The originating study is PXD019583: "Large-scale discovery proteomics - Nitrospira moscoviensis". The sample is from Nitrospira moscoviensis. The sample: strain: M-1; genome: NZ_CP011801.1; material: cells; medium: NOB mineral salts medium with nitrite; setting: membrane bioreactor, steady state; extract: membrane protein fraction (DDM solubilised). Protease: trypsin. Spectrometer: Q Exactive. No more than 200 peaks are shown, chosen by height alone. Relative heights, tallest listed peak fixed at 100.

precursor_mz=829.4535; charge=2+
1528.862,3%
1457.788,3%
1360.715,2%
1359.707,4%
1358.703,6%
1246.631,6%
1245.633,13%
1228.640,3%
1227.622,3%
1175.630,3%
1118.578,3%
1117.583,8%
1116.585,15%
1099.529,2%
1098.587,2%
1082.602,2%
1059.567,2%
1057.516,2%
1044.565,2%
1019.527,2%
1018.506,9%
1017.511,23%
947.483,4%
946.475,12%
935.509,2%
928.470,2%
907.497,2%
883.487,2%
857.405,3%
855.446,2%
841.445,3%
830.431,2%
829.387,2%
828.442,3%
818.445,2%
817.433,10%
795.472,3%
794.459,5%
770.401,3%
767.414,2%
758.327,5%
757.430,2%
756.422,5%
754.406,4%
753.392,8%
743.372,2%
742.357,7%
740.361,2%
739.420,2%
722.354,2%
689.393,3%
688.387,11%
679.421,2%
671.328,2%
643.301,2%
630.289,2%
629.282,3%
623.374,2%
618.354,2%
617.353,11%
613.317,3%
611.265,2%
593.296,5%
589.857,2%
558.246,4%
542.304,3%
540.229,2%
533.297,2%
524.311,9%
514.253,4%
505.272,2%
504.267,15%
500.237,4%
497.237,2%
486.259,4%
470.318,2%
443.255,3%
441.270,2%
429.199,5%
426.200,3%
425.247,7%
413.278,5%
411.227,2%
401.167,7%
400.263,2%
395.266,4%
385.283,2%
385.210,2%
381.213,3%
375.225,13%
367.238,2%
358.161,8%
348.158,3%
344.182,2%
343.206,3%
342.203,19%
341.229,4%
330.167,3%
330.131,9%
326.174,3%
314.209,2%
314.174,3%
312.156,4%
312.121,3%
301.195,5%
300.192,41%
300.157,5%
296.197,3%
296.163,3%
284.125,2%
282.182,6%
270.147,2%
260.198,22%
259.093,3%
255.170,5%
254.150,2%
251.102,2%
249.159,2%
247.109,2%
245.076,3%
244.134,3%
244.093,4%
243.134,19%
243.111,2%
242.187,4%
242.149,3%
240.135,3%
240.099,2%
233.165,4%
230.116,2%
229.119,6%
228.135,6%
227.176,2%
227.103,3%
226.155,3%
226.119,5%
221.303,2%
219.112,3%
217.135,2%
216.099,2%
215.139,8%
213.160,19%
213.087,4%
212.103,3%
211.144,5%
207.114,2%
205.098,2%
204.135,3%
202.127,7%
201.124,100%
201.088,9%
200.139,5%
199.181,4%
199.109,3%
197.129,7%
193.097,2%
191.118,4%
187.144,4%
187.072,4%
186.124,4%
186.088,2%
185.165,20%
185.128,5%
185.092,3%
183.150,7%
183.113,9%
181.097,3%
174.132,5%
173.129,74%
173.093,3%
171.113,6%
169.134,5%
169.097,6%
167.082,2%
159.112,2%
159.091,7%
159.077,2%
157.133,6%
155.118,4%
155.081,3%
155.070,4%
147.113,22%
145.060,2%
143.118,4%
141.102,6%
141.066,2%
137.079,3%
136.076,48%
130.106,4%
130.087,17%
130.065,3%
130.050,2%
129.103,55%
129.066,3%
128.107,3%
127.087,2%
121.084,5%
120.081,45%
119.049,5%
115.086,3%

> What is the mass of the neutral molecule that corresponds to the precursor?
It is 1656.892 Da, since (m/z − 1.00728) × 2 gives that value.

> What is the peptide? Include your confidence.
TVVLEVAEEALEDLK
Match confidence: near certain
Alternatives: none

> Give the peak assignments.
y1 147.11
y2 260.20
y3 375.23
y4 504.27
y5 617.35
y6 688.39
y7 817.43
y8 946.48
y9 1017.51
y10 1116.59
y11 1245.63
y12 1358.70
y13 1457.79
b2 201.12
b3 300.19
b4 413.28
y1-H2O 129.10
y1-NH3 130.09
y2-H2O 242.19
y4-H2O 486.26
y8-H2O 928.47
y11-H2O 1227.62
b2-H2O 183.11
b3-H2O 282.18
b4-H2O 395.27
b5-H2O 524.31
b6-H2O 623.37
a2 173.13
a4 385.28
int. VA-CO 143.12
int. AL-CO 157.13
int. VA 171.11
int. AE-CO 173.09
int. AL 185.13
int. VL-CO 185.17
int. AE 201.09
int. VL 213.16
int. LE-CO 215.14
int. EV 229.12
int. LE 243.13
int. ED 245.08
int. EE 259.09
int. EAL-H2O 296.16
int. EVA 300.16
int. AEE-H2O 312.12
int. EAL 314.17
int. AEE 330.13
int. VLE 342.20
int. LED 358.16
int. AEEA 401.17
int. EVAE 429.20
int. VVLE 441.27
a2 M+1 174.13
b2 M+1 202.13
b3 M+1 301.20
int. VLE M+1 343.21
y4 M+1 505.27
y5 M+1 618.35
y6 M+1 689.39
y8 M+1 947.48
y9 M+1 1018.51
y10 M+1 1117.58
y10 M+2 1118.58
y11 M+1 1246.63
y12 M+1 1359.71
y12 M+2 1360.72

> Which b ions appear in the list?
b2, b3 and b4.

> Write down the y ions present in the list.
y1, y2, y3, y4, y5, y6, y7, y8, y9, y10, y11, y12 and y13.

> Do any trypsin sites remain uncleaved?
Zero.

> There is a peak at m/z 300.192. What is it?
The signal at m/z 300.192 is annotated b3: the first 3 residues (TVV), charge 1+.